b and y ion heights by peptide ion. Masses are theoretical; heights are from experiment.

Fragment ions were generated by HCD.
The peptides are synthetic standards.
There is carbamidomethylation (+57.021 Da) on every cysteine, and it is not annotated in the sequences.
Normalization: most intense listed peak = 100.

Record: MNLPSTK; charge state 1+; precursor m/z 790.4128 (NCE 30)
432.2453 100 y4; 545.3293 18 y5; 246.0907 14 b2; 359.1747 9 b3; 248.1605 3 y2; 456.2275 3 b4; 659.3723 2 y6

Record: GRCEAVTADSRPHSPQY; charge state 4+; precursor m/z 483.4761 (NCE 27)
629.7942 100 y11++; 574.2402 81 b5; 182.0812 81 y1; 503.2031 27 b4; 579.2703 26 y10++; 679.3284 25 y12++; 287.6237 25 b5++; 407.1925 25 y3; 583.9410 24 b16+++; 673.3086 18 b6
486.2383 15 y8++; 543.7518 12 y9++; 337.1580 11 b6++; 387.6818 9 b7++; 494.2245 7 y4; 541.2548 7 b15+++; 252.1052 6 b4++; 728.3362 5 y6; 374.1605 4 b3; 1086.4963 4 y9
453.2213 3 y12+++

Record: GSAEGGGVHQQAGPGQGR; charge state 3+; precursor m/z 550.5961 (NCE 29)
653.3240 100 y14++; 717.8453 35 y15++; 753.3638 19 y16++; 624.8132 12 y13++; 571.2947 7 y6; 518.2576 6 y10++; 514.2732 5 y5; 145.0608 5 b2; 345.1405 5 b4; 596.3025 4 y12++
770.3904 3 y8; 642.3318 3 y7; 898.4490 2 y9; 257.6403 2 y5++; 216.0979 2 b3; 567.7917 2 y11++; 286.1510 1 y6++